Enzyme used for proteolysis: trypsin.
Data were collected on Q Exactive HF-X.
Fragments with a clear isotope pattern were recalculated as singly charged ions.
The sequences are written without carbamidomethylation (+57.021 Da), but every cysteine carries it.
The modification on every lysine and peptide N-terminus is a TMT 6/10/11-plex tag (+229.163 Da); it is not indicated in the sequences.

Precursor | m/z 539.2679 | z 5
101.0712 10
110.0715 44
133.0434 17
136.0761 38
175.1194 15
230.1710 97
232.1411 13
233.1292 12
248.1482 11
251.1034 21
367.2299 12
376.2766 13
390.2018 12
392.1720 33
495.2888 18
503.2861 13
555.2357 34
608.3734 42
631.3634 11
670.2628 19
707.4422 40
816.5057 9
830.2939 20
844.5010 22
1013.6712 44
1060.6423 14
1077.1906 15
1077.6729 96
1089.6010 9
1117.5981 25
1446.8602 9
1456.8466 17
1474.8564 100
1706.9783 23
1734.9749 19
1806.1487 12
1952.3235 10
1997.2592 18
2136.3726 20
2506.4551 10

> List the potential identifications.
HQLVHSGEKPYQCDYCGR (99%)

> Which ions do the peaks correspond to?
1474.8564 is b9, 230.1710 is tag ion, 110.0715 is immonium H, 608.3734 is b3, 707.4422 is b4, 136.0761 is immonium Y, 555.2357 is y4, 392.1720 is y3, 1117.5981 is b8, 1706.9783 is a11, 844.5010 is b5, 830.2939 is y6, 1734.9749 is b11, 670.2628 is y5, 495.2888 is b2, 133.0434 is immonium C(cam), 1456.8466 is b9-H2O, 175.1194 is y1, 232.1411 is y2, 367.2299 is b1, 248.1482 is b2 2+, 631.3634 is SGEK internal, 101.0712 is immonium Q, 1089.6010 is a8, 1446.8602 is a9, 816.5057 is a5

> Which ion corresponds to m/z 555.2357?
m/z 555.2357 is identified as y4, representing the last 4 residues (YCGR), charge 1+.

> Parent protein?
Zinc finger and BTB domain-containing protein 17 (ZBTB17, Q13105), residues 408 to 425.